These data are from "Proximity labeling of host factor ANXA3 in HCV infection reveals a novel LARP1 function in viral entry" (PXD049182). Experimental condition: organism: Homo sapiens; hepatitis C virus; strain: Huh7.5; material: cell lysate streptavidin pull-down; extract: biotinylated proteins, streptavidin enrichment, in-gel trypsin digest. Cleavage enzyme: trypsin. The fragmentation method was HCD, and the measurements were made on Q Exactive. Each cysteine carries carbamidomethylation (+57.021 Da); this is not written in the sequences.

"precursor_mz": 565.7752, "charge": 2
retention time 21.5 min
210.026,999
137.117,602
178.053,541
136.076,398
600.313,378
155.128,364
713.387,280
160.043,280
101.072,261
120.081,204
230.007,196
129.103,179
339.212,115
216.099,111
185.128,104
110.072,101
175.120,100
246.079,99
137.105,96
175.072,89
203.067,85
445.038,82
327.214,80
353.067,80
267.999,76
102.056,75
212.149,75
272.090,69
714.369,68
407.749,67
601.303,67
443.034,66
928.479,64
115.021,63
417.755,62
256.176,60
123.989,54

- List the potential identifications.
  DSSQLGTDATK[Label:13C(6)15N(2)] (confidence 99%)

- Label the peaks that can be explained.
  - 101.072: imm. Q
- 137.117: y1-H2O
- 155.128: y1
- 175.072: a2
- 203.067: b2
- 256.176: y2
- 272.090: b3-H2O
- 327.214: y3
- 600.313: y6
- 928.479: y9

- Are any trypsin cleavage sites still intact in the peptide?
  No, none.

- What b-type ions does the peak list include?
  b2.

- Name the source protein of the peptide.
  Band 4.1-like protein 2 (EPB41L2, O43491, Homo sapiens), residues 14 to 24.

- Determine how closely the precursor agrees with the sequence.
  theoretical_mz=565.7744; error=+1.4 ppm.